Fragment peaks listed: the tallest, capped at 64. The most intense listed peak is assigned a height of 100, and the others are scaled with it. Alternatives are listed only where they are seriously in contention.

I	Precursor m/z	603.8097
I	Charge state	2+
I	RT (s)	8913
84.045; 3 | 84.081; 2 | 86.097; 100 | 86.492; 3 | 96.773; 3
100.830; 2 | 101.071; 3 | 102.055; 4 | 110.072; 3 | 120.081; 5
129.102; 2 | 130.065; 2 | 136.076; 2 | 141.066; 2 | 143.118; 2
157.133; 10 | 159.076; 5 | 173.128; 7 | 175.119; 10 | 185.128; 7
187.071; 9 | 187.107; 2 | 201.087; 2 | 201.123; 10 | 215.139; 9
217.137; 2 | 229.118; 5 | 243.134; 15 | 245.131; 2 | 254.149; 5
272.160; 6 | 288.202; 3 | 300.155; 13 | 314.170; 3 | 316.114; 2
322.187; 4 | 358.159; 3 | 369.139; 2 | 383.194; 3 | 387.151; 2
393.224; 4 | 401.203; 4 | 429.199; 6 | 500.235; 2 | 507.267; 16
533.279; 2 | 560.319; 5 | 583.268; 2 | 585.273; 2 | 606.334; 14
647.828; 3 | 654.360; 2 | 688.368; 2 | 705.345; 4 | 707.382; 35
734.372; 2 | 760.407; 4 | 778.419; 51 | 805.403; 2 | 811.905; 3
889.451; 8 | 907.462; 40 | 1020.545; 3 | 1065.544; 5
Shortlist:
#1 ADIEATVNAFR, 0.99
Mods: none
Calculated mass: 1205.6041 Da
Mass error: +0.7 ppm
Explained intensity: 80%
Precursor neutral mass: 1205.605 Da
Cleavage: one end was not made by the enzyme
Residues the ladder does not order: A1-D2
Fragment matches: 86.097 -> imm L/I; 778.419 -> y(7); 907.462 -> y(8); 707.382 -> y(6); 507.267 -> y(4); 243.134 -> int. IE; 606.334 -> y(5); 300.155 -> b(3); 175.119 -> y(1); 201.123 -> int. TV; 187.071 -> b(2); 215.139 -> int. IE-CO; 889.451 -> y(8)-H2O; 173.128 -> int. TV-CO; 429.199 -> b(4); 272.160 -> a(3); 120.081 -> imm F; 229.118 -> int. DI; 159.076 -> a(2); 322.187 -> y(2); 393.224 -> y(3); 102.055 -> imm E; 760.407 -> y(7)-H2O; 401.203 -> a(4); 358.159 -> int. DIE; 314.170 -> int. IEA; 84.045 -> imm E-H2O; 1020.545 -> y(9); 500.235 -> b(5); 583.268 -> b(6)-H2O; 201.087 -> int. EA

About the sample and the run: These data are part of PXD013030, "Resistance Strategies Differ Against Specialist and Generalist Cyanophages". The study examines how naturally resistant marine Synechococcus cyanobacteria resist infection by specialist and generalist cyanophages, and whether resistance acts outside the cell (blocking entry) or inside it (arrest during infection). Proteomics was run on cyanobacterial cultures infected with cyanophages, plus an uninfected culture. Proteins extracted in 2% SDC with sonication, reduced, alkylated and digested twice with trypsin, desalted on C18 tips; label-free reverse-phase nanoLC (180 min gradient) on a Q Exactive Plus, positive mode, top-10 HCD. The sample: organism: Synechococcus; treatment: cyanophage infection. Proteolysis was carried out with trypsin. Frag. method: HCD.